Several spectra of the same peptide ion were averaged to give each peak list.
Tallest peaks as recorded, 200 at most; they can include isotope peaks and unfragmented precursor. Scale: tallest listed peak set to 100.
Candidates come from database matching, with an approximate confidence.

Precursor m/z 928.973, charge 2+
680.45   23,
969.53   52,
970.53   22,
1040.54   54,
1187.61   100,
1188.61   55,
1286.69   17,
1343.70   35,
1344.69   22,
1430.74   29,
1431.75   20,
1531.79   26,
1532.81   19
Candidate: LLVTSGVFASSDDVQYR, near certain
Mods: none | Formula: C82H129N21O28 | Backbone bonds with an ion: 8 of 16
Marked peaks: 1187.61 [y10]; 1188.61 [y10 13C]; 1040.54 [y9]; 969.53 [y8]; 1343.70 [y12]; 1430.74 [y13]; 1531.79 [y14]; 680.45 [y5]; 1344.69 [y12 13C]; 970.53 [y8 13C]; 1431.75 [y13 13C]; 1532.81 [y14 13C]; 1286.69 [y11]

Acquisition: Taxon: Zea mays. Ion dissociation was performed by HCD. Low-resolution MS/MS; allow 0.5 m/z on fragment masses.